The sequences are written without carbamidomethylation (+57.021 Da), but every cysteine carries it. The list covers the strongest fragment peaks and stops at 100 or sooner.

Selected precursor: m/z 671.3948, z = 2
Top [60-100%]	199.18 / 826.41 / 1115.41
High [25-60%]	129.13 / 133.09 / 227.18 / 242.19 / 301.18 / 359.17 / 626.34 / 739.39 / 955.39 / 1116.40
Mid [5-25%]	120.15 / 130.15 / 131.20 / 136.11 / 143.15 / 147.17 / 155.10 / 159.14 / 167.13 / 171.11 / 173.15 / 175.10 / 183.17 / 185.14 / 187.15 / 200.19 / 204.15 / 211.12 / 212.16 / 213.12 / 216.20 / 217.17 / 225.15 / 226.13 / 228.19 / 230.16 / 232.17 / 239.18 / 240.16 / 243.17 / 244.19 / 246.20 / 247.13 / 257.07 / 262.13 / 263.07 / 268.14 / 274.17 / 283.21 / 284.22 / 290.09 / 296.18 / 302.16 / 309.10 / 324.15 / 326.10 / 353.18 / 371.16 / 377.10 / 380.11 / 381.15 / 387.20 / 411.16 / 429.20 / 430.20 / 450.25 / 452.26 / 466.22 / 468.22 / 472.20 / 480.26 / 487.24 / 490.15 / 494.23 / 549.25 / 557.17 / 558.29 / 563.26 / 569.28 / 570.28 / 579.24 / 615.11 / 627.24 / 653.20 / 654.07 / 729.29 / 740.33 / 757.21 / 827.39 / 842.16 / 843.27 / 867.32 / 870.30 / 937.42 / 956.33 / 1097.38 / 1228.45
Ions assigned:
y1 +K: 147.17
y2 +V: 246.20
y4 +LI: 472.20
y5 +P: 569.28
y6 +G: 626.34
y7 +L: 739.39
y8 +S: 826.41
y9 +E: 955.39
y10 +C: 1115.41
y10^2: 558.29
y11 +I: 1228.45
b2 +II: 227.18
b3 +C: 387.20
b8: 870.30
y1-H2O: 129.13
y9-H2O: 937.42
y10-H2O: 1097.38
a2: 199.18
y3 or a3: 359.17
y5+i: 570.28
y6+i: 627.24
y7+i: 740.33
y8+i: 827.39
y9+i: 956.33
y10+i: 1116.40
Putative peptide: IICESLGPLIVK - 0.99
Elemental formula: C61H108N14O17S; Theoretical neutral mass: 1340.7738 Da; Matched intensity: 50%; Bonds covered: 10 of 11; Observed mass: 1340.775 Da; Order not shown by the fragments: none

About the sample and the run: Organism of origin: Plasmodium berghei anka. The sample: strain: ANKA; extract: anti-HA co-immunoprecipitation. Fragment m/z values are accurate only to about 0.5.